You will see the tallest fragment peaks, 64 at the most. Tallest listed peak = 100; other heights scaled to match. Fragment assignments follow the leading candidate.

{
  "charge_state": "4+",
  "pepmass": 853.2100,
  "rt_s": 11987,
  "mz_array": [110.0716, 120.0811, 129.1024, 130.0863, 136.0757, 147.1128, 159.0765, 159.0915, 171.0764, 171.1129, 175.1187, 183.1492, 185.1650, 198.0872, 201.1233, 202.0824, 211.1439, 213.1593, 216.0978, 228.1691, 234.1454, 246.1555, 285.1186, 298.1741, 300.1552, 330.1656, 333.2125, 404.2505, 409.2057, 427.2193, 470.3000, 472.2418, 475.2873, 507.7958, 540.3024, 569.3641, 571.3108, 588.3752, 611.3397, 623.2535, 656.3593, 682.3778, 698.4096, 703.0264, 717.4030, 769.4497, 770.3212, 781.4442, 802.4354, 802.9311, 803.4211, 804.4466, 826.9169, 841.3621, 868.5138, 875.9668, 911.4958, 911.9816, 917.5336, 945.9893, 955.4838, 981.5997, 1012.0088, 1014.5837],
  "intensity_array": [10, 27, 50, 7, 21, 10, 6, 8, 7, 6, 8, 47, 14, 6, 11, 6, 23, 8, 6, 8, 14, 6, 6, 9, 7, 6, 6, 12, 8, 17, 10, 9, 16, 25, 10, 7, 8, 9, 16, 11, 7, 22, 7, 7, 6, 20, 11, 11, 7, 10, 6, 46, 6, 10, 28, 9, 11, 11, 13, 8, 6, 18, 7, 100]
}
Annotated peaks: imm. H (110.0716) | imm. F (120.0811) | y1-H2O (129.1024) | y1-NH3 (130.0863) | y1 (147.1128) | int(AS) (159.0765) | int(AV) (171.1129) | int(IP-CO) (183.1492) | a2 (185.1650) | int(NT-H2O) (198.0872) | int(IS) (201.1233) | int(SN) (202.0824) | int(IP) (211.1439) | b2 (213.1593) | int(NT) (216.0978) | y2 (234.1454) | int(PIS) (298.1741) | int(VEA) (300.1552) | int(ISE) (330.1656) | y3 (333.2125) | y4 (404.2505) | int(PISE) (427.2193) | b4 (470.3000) | y5 (475.2873) | y10++ (507.7958) | int(PISEI) (540.3024) | b5 (569.3641) | y6 (588.3752) | int(PISEIA) (611.3397) | b6 (698.4096) | y7 (717.4030) | b7 (769.4497) | b14++ (802.4354) | b14++ iso1 (802.9311) | y8 (804.4466) | b8 (868.5138) | b15++ (875.9668) | b16++ (911.4958) | y9 (917.5336) | b17-H2O++ (945.9893) | b9 (981.5997) | b18++ (1012.0088) | y10 (1014.5837)
Proposed peptides:
* VLKEVEAVIPDHC(cam)IFASNTSALPISEIAAVSK picked at isotope +1: good
Modified residues: carbamidomethylation on C13; Molecular formula: C152H250N38O48S; Calculated monoisotopic mass: 3407.8010 Da; Bond coverage: 21 of 31; Protein: Trifunctional enzyme subunit alpha, mitochondrial (HADHA, P40939); Protein's organism: Homo sapiens; Observed mass: 3408.811 Da (M+1 peak)

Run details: Sample species: Homo sapiens. Recorded for this sample: material: peripheral blood mononuclear cells; treatment: untreated control; extract: nuclear proteins; method: Q Exactive LC-MS/MS. Protein cleavage by trypsin. Fragmentation by HCD.